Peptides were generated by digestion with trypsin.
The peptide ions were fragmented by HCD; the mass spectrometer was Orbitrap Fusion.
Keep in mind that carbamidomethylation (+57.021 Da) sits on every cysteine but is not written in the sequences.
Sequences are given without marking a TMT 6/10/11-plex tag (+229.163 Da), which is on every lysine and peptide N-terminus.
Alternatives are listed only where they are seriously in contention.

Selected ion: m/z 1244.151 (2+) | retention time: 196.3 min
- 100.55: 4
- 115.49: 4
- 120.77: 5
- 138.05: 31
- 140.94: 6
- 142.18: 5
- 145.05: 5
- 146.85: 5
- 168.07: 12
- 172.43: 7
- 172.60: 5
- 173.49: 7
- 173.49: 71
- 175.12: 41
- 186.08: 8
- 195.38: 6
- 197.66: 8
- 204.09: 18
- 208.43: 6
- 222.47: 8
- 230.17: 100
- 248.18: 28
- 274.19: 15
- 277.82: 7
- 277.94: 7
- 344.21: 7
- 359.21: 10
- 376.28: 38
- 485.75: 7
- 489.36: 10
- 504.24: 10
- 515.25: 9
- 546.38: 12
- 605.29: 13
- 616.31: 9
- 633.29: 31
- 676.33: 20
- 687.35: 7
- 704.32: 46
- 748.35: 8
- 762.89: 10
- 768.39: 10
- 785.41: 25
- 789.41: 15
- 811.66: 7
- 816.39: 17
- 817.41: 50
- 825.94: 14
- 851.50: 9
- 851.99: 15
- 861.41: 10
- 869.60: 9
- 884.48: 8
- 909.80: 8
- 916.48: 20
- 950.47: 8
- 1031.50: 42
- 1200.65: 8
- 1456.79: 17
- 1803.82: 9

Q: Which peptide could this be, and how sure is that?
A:
#1 GGCEAIVDTGTSLIVGPVEEVR	secure

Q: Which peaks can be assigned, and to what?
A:
y1+: 175.12
y2+: 274.19
y7+: 785.41
y8+: 884.48
y14+: 1456.79
b2+: 344.21
b3+: 504.24
b4+: 633.29
b5+: 704.32
b6+: 817.41
b7+: 916.48
b8+: 1031.50
y4-NH3+: 515.25
y7-NH3+: 768.39
a4+: 605.29
a5+: 676.33
a6+: 789.41
intact tag: 230.17

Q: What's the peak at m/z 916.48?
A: m/z 916.48, ion b7+, the first 7 residues (GGCEAIV), charge 1+.